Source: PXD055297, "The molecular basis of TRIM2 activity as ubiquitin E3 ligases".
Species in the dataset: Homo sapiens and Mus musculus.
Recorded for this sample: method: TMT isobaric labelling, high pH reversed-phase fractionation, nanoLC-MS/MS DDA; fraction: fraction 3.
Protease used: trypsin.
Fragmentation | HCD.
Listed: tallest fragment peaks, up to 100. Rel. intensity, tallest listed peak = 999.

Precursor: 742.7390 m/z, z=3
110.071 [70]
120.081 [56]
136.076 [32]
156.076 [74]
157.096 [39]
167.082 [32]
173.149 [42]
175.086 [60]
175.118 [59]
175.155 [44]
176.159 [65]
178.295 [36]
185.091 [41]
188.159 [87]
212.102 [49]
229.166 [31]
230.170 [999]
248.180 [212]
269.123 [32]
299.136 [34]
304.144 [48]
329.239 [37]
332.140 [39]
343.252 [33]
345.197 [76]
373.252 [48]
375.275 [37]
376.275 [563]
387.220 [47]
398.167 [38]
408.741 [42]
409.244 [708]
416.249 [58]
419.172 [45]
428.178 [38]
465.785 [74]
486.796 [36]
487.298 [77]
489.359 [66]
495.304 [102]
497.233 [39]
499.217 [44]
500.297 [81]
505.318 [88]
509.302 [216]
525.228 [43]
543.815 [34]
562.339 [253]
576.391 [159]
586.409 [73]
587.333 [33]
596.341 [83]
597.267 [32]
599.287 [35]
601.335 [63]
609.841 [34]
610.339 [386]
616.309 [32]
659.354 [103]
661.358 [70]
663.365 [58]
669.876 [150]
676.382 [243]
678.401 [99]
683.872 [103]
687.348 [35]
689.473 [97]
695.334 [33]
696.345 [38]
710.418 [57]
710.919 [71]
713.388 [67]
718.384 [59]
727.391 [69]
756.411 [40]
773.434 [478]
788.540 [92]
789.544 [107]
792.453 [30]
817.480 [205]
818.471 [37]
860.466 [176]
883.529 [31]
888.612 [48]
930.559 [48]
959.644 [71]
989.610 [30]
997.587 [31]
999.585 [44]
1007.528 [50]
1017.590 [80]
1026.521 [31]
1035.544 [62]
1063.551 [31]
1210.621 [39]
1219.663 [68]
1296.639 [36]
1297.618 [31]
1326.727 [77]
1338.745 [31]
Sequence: [+229.1629]-DK[+229.1629]DISW[+15.9949]FSPNGEK[+229.1629]
Confidence: 0.90
Next best: -
PTMs: a TMT 6/10/11-plex tag on the N-terminus, a TMT 6/10/11-plex tag on K2, oxidation on W6 and a TMT 6/10/11-plex tag on K13
Formula: C92[13C]12H159N20[15N]3O30
Share of listed intensity explained: 60%
Cleavages seen: 11 of 12
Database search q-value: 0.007
Measured neutral mass: 2225.195 Da
Peak assignments:
120.08,immonium F
157.10,SP-CO internal
167.08,SP-H2O internal
185.09,SP internal
212.10,PN internal
230.17,tag ion
269.12,PNG internal
299.14,SPN internal
345.20,b1
376.28,y1
387.22,y5 2+
398.17,PNGE internal
409.24,b3 2+
465.79,b4 2+
500.30,b5-H2O 2+
505.32,y2
509.30,b5 2+
562.34,y3
601.34,b6-H2O 2+
610.34,b6 2+
659.35,y4-NH3
676.38,y4
683.87,b7 2+
718.38,b8-H2O 2+
727.39,b8 2+
756.41,y5-NH3
773.43,y5
817.48,b3
860.47,y6
930.56,b4
999.59,b5-H2O
1007.53,y7
1017.59,b5
1219.66,b6
1296.64,y9